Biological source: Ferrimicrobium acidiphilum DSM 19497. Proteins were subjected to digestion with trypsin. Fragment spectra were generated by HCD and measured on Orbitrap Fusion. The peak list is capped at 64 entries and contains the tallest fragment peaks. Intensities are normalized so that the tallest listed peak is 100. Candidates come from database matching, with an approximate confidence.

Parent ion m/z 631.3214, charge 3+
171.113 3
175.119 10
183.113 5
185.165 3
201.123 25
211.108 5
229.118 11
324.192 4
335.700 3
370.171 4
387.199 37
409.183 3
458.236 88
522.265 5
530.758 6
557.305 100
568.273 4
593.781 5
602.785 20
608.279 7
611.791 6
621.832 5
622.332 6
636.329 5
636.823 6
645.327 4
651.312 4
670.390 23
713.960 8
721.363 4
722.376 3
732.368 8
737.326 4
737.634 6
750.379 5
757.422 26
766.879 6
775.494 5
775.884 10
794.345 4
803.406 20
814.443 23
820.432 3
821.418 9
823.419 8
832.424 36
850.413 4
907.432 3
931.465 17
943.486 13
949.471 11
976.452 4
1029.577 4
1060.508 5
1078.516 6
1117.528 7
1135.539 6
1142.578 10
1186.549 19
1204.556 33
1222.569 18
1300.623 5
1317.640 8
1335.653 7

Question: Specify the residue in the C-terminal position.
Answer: Arginine, written R.

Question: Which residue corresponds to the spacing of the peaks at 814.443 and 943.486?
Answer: The observed gap, 129.043, agrees with the residue mass of glutamine (Q) with deamidation, 129.043.

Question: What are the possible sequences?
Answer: EVLGDHVAQQ[Deamidated]GSLVAPDR (near certain, 99%)

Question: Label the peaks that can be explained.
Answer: int(LG) at 171.11, y1 at 175.12, a2 at 201.12, b2-H2O at 211.11, b2 at 229.12, b3-H2O at 324.19, y6++ at 335.70, y3-NH3 at 370.17, y3 at 387.20, int(GDHV) at 409.18, y4 at 458.24, b10-H2O++ at 530.76, y5 at 557.31, b11++ at 568.27, b12-H2O++ at 602.79, b12++ at 611.79, b6 at 651.31, y6 at 670.39, b7-H2O at 732.37, b7 at 750.38, y7 at 757.42, y15-H2O++ at 766.88, y15++ at 775.88, b8-H2O at 803.41, y8 at 814.44, b8 at 821.42, y16-H2O++ at 823.42, y16++ at 832.42, b17-H2O++ at 850.41, b9-H2O at 931.47, y9 at 943.49, b9 at 949.47, b10-H2O at 1060.51, b10 at 1078.52, b11-H2O at 1117.53, b11 at 1135.54, y11 at 1142.58, b12-H2O at 1204.56, b12 at 1222.57, b13-H2O at 1317.64, b13 at 1335.65

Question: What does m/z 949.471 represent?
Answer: The peak at m/z 949.471 is assigned to b9, which represents the first 9 residues (EVLGDHVAQ), charge 1+.

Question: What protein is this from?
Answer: Alanine--tRNA ligase (alaS, A0A0D8FXD1), residues 562 to 579.